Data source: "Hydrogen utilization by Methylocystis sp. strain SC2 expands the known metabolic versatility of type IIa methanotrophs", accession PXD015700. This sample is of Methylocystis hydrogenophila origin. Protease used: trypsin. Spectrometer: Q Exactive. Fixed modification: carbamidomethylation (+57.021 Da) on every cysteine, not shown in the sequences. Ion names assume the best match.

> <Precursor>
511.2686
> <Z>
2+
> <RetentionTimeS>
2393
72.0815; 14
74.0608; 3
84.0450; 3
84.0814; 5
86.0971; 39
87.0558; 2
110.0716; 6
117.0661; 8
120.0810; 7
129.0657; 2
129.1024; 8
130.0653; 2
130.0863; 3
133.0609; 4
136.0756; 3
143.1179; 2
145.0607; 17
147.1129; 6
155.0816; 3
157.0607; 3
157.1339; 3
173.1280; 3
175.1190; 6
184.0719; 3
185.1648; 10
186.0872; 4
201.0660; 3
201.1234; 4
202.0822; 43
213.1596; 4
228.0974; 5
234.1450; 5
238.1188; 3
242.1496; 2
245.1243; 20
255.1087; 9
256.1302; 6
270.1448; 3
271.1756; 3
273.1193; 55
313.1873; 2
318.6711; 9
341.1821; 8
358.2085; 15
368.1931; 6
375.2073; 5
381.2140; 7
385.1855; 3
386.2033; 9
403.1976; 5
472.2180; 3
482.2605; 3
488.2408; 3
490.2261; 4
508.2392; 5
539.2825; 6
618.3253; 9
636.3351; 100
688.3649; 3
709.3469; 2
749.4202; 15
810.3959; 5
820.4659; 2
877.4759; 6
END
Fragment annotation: immonium Q-NH3 (84.0450), immonium K-NH3 (84.0814), immonium L/I (86.0971), a2 (117.0661), immonium F (120.0810), y1-H2O (129.1024), y1-NH3 (130.0863), b2 (145.0607), y1 (147.1129), internal GQ (186.0872), y2-NH3 (201.1234), internal QI (242.1496), a3 (245.1243), b3-H2O (255.1087), b3 (273.1193), y5++ (318.6711), a4 (358.2085), b4-H2O (368.1931), b4 (386.2033), y5-H2O (618.3253), y5 (636.3351), y6 (749.4202), y7 (877.4759)
Putative peptide: SGQIDRFAK
Confidence: 55%
Lower-ranked matches: -
Neutral mass: 1020.523 Da